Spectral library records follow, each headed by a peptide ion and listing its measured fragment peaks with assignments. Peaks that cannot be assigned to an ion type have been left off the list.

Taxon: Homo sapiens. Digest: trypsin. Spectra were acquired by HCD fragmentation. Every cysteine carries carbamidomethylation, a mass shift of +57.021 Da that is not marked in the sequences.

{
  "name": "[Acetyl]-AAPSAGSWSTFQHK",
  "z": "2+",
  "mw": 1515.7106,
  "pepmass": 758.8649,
  "peak_mz": [110.07,129.10,130.09,141.10,147.11,157.10,159.09,167.08,169.10,185.09,238.12,256.13,266.16,282.15,284.17,313.15,327.17,351.17,369.18,394.22,395.20,400.18,412.23,422.21,497.24,539.26,559.30,566.26,574.78,584.27,586.26,609.29,618.30,657.82,660.35,666.82,693.34,693.84,702.34,729.37,747.38,749.86,752.34,933.46,1020.49,1059.50,1060.49,1077.51,1130.55,1148.55,1217.57,1218.58,1235.58,1314.63,1315.63,1332.64],
  "i": [43,30,26,20,64,68,24,79,25,184,209,84,54,57,137,92,15,96,46,28,36,49,53,77,33,24,70,18,60,20,17,29,85,148,73,1000,21,33,203,16,207,26,25,159,122,35,26,376,22,175,17,21,204,17,23,159],
  "ann": ["Imm-H","y1-H2O","y1-NH3","internal AP-CO","y1","a2","Imm-W","b2-H2O","internal AP","b2","internal APS-H2O","internal APS","y2-H2O","b3","y2","internal PSAG","internal APSA","b4-H2O","b4","y3-H2O","y3-NH3","internal PSAGS","y3","b5-H2O","b6","y9^2","y4","b7-H2O","y10^2","b7","internal PSAGSW","y11-H2O^2","y11^2","y12-H2O^2","y5","y12^2","y13-H2O^2","y13-H2O^2 isotope","y13^2","y6-H2O","y6","prec-H2O^2","b8-H2O","y7","y8","y9-H2O","y9-NH3","y9","y10-H2O","y10","y11-H2O","y11-H2O isotope","y11","y12-H2O","y12-H2O isotope","y12"]
}
Match confidence: 0.99

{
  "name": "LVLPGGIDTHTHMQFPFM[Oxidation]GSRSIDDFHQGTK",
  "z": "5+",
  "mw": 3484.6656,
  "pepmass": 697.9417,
  "peak_mz": [110.07,120.08,129.10,130.09,147.11,185.16,212.10,213.16,305.18,325.19,326.24,359.19,433.24,440.21,613.62,632.89,633.09,633.29,633.49,655.51,655.71,655.92,656.11,717.37,794.69,797.87,815.37,828.39,832.39,887.94,888.43,919.93,946.10,993.45,993.96,1002.79,1021.80],
  "i": [131,188,72,54,69,727,92,1000,45,51,134,115,68,109,94,368,423,520,454,75,65,83,107,86,39,49,79,42,48,52,71,188,66,68,94,63,151],
  "ann": ["Imm-H","Imm-F","y1-H2O","y1-NH3","y1","a2","internal PGG","b2","y3","internal LPGG","b3","y6^2","y4","internal PGGID","y16^3","y28^5","y28^5 isotope","y28^5 2nd isotope","y28^5 3rd isotope","y29^5","y29^5 isotope","y29^5 2nd isotope","y29^5 3rd isotope","y6","y20^3","y14^2","y7-NH3","y21^3","y7","y16-CH4SO^2","y16-CH4SO^2 isotope","y16^2","y24^3","y17^2","y17^2 isotope","y26^3","y27^3"]
}
Match confidence: 0.99

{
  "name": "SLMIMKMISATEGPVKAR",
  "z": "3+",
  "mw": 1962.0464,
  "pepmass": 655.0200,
  "peak_mz": [127.09,141.07,155.08,159.08,173.13,175.12,187.07,201.12,217.14,245.13,246.16,260.14,284.12,285.69,314.20,332.16,369.72,373.23,374.25,376.17,391.18,417.25,429.24,445.25,464.76,473.32,504.27,508.28,564.82,570.37,610.37,627.39,630.34,694.39,704.38,738.43,750.90,756.44,759.91,816.45,835.42,857.48,881.97,928.52,930.49,997.54,1015.55,1128.64,1259.68],
  "i": [31,36,36,261,906,259,214,551,285,163,80,136,127,128,327,408,64,58,158,58,29,33,66,130,33,124,131,81,61,401,33,1000,111,234,55,33,29,326,252,154,117,283,149,193,30,70,531,220,113],
  "ann": ["internal GP-CO","internal SA-H2O","internal GP","internal SA","a2","y1","internal EG","b2","internal LM-CO","internal LM","y2","internal MK","internal EGP","y5^2","y6^2","b3","y7-H2O^2","internal IMK","y3","internal MIM","internal MKM","a4","y8^2","b4","y9^2","y4","internal MIMK","y10^2","y11^2","y5","y6-NH3","y6","y12^2","y13^2","b6","y7-H2O","y14-H2O^2","y7","y14^2","y15^2","b7","y8","y16^2","y9","b8-H2O","y10-H2O","y10","y11","y12"]
}
Match confidence: 0.99

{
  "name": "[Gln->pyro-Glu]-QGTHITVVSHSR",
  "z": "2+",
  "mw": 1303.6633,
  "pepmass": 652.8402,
  "peak_mz": [175.12,211.12,223.15,225.10,239.11,251.15,262.15,324.17,379.17,382.18,389.16,399.21,407.17,486.24,492.26,518.29,520.25,568.28,585.31,603.29,621.30,643.83,684.38,702.36,720.37,767.42,768.40,785.43,819.44,880.50,881.48,898.51],
  "i": [133,20,71,43,42,56,67,19,580,38,67,35,854,179,309,57,220,26,231,142,82,61,230,68,30,42,95,1000,33,45,51,457],
  "ann": ["y1","internal TH-CO","internal HI-CO","internal SH","internal TH","internal HI","y2","internal VSH","a4","y3-NH3","b4-H2O","y3","b4","y4","a5","y9^2","b5","y5-NH3","y5","b6-H2O","b6","prec-H2O^2","y6","b7-H2O","b7","y7-H2O","y7-NH3","y7","b8","y8-H2O","y8-NH3","y8"]
}
Match confidence: 0.99